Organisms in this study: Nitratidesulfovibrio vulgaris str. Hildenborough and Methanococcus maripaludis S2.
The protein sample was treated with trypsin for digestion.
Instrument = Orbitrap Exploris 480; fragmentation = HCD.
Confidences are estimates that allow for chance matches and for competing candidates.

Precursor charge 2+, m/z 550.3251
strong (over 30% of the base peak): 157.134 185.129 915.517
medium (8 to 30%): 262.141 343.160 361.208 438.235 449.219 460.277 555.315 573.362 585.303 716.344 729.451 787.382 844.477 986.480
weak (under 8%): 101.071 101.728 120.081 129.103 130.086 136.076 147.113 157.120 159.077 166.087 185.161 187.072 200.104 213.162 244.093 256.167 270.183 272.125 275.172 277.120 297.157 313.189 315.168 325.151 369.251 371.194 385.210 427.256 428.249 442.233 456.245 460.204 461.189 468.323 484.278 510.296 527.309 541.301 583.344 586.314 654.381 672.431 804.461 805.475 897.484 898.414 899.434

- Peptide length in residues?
  It contains 11 residues.

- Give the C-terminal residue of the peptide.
  It is lysine (K).

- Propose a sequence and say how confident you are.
  - AIADGVIVVDK, probability 99%

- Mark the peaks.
  147.113 y1 | 262.141 y2 | 361.208 y3 | 460.277 y4 | 573.362 y5 | 672.431 y6 | 729.451 y7 | 844.477 y8 | 915.517 y9 | 185.129 b2 | 256.167 b3 | 371.194 b4 | 129.103 y1-H2O | 130.086 y1-NH3 | 157.134 a2 | 159.077 int(AD-CO) | 187.072 int(AD) | 213.162 int(VI) | 244.093 int(ADG) | 270.183 int(GVI) | 272.125 int(DGV) | 343.160 int(ADGV) | 369.251 int(GVIV) | 385.210 int(DGVI) | 427.256 int(IVVD)

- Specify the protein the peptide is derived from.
  Methyl-coenzyme M reductase subunit beta (mcrB, Q6LWZ9, Methanococcus maripaludis), residues 275 to 285.